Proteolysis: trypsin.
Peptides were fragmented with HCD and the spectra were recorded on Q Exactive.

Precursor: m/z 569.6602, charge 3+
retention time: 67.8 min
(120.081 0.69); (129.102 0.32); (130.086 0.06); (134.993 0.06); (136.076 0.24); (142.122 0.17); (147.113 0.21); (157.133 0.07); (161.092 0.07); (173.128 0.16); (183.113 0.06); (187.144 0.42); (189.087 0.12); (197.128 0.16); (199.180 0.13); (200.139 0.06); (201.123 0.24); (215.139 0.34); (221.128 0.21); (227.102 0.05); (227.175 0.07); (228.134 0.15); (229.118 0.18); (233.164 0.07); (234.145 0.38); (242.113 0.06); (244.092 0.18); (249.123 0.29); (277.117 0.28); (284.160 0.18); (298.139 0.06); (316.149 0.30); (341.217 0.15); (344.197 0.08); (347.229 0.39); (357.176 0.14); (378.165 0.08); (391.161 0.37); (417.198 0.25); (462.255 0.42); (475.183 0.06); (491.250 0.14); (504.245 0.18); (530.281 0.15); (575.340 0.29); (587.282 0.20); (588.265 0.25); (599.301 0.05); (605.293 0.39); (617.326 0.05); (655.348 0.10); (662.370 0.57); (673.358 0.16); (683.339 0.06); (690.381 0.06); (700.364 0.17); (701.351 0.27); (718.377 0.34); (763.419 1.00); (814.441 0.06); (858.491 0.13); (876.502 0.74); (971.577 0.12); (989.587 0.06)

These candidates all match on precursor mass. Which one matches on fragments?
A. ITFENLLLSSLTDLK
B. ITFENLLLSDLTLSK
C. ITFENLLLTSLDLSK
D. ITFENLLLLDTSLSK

C fits best. Tally of matched b and y ions: 8 for A, 10 for B, 13 for C and 10 for D.

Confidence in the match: almost certain, 99%
Marked peaks: 120.081: Imm-F, 129.102: y(1)-18, 130.086: y(1)-17, 147.113: y(1), 161.092: internal TS-28, 173.128: internal SL-28, 183.113: internal SL-18, 187.144: a(2), 189.087: internal TS, 197.128: b(2)-18, 199.180: internal LL-28, 200.139: internal NL-28, 201.123: internal SL, 215.139: b(2), 221.128: internal TF-28, 227.175: internal LL, 228.134: internal NL, 229.118: internal LD, 234.145: y(2), 244.092: internal EN, 249.123: internal TF, 277.117: internal FE, 298.139: internal SLD-18, 316.149: internal SLD, 341.217: internal NLL, 344.197: b(3)-18, 347.229: y(3), 357.176: internal ENL, 378.165: internal TFE, 391.161: internal FEN, 417.198: internal TSLD, 462.255: y(4), 491.250: b(4), 504.245: internal FENL, 575.340: y(5), 587.282: b(5)-18, 588.265: b(5)-17, 605.293: b(5), 662.370: y(6), 690.381: a(6), 700.364: b(6)-18, 701.351: b(6)-17, 718.377: b(6), 763.419: y(7), 814.441: b(7)-17, 858.491: y(8)-18, 876.502: y(8), 971.577: y(9)-18, 989.587: y(9)